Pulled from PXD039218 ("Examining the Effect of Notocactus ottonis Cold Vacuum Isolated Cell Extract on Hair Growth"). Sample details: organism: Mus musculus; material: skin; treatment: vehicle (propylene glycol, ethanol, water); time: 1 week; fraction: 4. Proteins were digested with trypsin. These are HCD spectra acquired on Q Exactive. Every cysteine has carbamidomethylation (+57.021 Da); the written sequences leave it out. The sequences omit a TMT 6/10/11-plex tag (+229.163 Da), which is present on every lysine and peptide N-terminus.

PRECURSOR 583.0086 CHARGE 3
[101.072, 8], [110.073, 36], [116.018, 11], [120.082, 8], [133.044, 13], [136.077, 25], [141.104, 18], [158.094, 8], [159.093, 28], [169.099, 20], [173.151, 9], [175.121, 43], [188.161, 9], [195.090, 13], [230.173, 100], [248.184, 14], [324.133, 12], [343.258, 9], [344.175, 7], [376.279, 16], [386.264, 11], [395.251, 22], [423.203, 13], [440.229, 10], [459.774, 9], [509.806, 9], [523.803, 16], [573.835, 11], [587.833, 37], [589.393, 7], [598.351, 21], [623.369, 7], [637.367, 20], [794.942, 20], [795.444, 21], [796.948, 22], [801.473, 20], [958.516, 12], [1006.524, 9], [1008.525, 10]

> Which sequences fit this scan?
SKDEQQVIWR [secure]

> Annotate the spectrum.
101.072 Imm-Q, 158.094 y(1)-NH3, 159.093 Imm-W, 175.121 y(1), 230.173 whole tag, 344.175 y(2)-NH3, 395.251 b(3)++, 459.774 b(4)++, 523.803 b(5)++, 587.833 b(6)++, 637.367 b(7)++, 958.516 y(7)